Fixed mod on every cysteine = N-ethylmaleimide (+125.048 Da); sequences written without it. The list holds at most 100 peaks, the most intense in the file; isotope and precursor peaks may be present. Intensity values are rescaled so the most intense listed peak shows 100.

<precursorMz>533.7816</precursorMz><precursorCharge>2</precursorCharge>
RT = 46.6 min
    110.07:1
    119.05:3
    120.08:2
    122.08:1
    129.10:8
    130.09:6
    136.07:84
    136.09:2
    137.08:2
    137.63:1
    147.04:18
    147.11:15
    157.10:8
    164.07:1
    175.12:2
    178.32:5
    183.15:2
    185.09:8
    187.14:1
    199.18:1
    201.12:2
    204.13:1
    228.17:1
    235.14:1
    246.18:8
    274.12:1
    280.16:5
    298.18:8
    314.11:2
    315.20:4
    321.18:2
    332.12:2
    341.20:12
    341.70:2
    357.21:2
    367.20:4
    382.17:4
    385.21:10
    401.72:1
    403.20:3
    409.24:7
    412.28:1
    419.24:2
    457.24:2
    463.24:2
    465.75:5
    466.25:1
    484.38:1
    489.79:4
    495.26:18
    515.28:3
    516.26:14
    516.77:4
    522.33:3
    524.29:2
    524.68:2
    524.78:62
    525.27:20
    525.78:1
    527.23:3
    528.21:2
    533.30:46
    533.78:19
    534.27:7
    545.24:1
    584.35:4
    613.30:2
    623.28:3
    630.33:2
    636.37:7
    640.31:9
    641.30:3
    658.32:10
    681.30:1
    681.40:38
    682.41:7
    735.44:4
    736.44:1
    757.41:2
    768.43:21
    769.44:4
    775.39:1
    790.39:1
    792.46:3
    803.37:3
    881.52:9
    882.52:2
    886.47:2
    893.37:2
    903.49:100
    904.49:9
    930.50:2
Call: YQ[-17.0265]GVNLYVK 75%
Observed mass: 1065.549 Da
What each peak is: y1-H2O at 129.10, y1-NH3 at 130.09, Y immonium at 136.07, Y immonium iso1 at 137.08, y1 at 147.11, internal GV at 157.10, y2-H2O at 228.17, y2 at 246.18, b3-H2O at 314.11, b3 at 332.12, internal Q[-17.0265]GVN at 382.17, y3 at 409.24, y4 at 522.33, precursor-H2O(2+) at 524.78, precursor-H2O(2+) iso1 at 525.27, precursor-H2O(2+) iso2 at 525.78, b5-H2O at 527.23, b5-NH3 at 528.21, precursor(2+) at 533.78, b5 at 545.24, y5 at 636.37, b6-H2O at 640.31, b6-NH3 at 641.30, b6 at 658.32, y6 at 735.44, y6 iso1 at 736.44, y7 at 792.46, b7-H2O at 803.37, y8-NH3 at 886.47, y8 at 903.49, y8 iso1 at 904.49

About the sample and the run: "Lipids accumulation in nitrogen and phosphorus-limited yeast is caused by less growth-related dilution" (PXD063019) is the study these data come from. The study covers Yarrowia lipolytica and Rhodotorula toruloides. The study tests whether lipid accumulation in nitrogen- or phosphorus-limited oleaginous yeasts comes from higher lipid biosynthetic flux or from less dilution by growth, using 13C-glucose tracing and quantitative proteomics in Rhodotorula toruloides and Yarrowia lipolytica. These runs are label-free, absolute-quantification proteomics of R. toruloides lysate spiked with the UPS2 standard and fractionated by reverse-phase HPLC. Experimental condition: strain: IFO0880; material: cells; method: label-free data-dependent acquisition, Orbitrap Fusion Lumos. Proteolysis was carried out with trypsin. Spectra were acquired by HCD fragmentation.